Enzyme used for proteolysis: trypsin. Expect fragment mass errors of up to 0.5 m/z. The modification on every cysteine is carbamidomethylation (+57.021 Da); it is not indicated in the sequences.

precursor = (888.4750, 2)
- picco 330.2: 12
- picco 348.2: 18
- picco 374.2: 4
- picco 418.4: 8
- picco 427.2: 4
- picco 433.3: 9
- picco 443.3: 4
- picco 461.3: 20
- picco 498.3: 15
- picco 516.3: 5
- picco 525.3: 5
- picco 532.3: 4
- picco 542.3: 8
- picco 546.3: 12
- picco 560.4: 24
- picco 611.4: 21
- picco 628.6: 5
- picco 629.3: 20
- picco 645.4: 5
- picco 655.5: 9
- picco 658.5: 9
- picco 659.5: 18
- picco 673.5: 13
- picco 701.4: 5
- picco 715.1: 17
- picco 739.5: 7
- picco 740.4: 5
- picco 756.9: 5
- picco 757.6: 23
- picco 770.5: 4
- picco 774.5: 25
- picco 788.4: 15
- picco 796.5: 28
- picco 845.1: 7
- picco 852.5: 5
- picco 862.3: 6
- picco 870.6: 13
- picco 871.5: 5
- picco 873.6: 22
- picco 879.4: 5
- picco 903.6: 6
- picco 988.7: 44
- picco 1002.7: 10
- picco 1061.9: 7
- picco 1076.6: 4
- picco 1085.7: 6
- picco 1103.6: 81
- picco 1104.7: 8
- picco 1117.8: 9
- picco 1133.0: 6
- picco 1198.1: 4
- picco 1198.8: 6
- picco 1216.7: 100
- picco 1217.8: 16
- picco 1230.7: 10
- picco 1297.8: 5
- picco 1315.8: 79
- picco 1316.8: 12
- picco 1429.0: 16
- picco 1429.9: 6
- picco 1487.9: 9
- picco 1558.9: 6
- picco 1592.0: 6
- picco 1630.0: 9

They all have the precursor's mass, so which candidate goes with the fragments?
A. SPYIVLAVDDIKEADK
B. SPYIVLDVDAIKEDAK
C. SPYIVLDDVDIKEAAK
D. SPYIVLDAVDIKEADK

SPYIVLDDVDIKEAAK (C).

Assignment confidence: 99%
Peak assignments: [(418.4, "y4"), (546.3, "y5"), (659.5, "y6"), (774.5, "y7"), (873.6, "y8"), (988.7, "y9"), (1103.6, "y10"), (1216.7, "y11"), (1315.8, "y12"), (658.5, "y12 2+"), (1429.0, "y13"), (715.1, "y13 2+"), (1592.0, "y14"), (796.5, "y14 2+"), (845.1, "y15 2+"), (348.2, "b3"), (461.3, "b4"), (560.4, "b5"), (673.5, "b6"), (788.4, "b7"), (903.6, "b8"), (1002.7, "b9"), (1117.8, "b10"), (1230.7, "b11"), (1487.9, "b13"), (1558.9, "b14"), (1630.0, "b15"), (757.6, "y7-NH3"), (1085.7, "y10-H2O"), (1198.8, "y11-H2O"), (1297.8, "y12-H2O"), (330.2, "b3-H2O"), (443.3, "b4-H2O"), (542.3, "b5-H2O"), (655.5, "b6-H2O"), (770.5, "b7-H2O"), (433.3, "a4"), (532.3, "a5"), (645.4, "a6"), (879.4, "parent-H2O 2+"), (1104.7, "y10 isotope"), (1217.8, "y11 isotope"), (1316.8, "y12 isotope"), (1429.9, "y13 isotope")]